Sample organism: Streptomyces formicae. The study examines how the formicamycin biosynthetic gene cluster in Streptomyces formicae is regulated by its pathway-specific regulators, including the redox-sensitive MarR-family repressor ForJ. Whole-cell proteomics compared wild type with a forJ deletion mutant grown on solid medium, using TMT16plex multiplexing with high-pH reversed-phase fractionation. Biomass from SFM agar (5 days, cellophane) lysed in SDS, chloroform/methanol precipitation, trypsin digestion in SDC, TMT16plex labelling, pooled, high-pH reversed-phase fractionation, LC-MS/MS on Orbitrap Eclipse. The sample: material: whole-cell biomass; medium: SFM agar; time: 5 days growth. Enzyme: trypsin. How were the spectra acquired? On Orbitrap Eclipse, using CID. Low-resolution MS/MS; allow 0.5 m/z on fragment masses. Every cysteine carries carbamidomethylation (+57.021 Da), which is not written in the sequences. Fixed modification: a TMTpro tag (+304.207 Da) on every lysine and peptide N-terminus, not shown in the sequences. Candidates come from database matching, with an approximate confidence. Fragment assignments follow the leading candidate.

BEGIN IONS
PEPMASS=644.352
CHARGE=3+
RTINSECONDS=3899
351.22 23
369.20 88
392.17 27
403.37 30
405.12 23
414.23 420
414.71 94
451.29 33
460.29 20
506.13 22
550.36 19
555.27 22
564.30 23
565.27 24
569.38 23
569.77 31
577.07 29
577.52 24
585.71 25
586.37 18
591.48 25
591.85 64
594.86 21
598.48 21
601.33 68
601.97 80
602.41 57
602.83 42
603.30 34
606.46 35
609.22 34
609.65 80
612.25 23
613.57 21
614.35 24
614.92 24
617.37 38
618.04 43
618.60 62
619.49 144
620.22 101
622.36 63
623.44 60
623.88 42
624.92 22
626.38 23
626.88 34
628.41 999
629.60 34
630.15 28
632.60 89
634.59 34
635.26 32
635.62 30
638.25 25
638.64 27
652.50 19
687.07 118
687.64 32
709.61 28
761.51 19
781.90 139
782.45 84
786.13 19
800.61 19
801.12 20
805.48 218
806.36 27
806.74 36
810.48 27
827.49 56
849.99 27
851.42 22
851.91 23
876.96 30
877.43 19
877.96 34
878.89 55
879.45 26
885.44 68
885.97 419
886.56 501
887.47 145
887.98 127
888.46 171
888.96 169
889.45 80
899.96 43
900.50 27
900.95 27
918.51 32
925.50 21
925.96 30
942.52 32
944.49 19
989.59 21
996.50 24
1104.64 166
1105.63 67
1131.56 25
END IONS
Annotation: y3 +PPR at 369.20, y8 at 827.49, y8^2+ at 414.23, y9 +D at 942.52, b3 +NSL at 619.49, b4 +W at 805.48, b5 +L at 918.51, b6 +A at 989.59, b7 +D at 1104.64, b12^2+ at 781.90, b4 M+1 at 806.36, b7 M+1 at 1105.63
Top candidate: NSLWLADTSGGRPPR
Confidence in the match: high
Other candidates: -
Molecular formula: C78[13C]7H136N24[15N]2O25
Share of listed intensity explained: 20%
Backbone bonds with an ion: 6 of 14
From protein: TolB protein (KY5_0227c, A0A291Q171)
Position in protein: 386-400
Observed mass: 1930.034 Da
Specificity: one end was not made by the enzyme
Residues the ladder does not order: N1-L3, T8-R12, P13-R15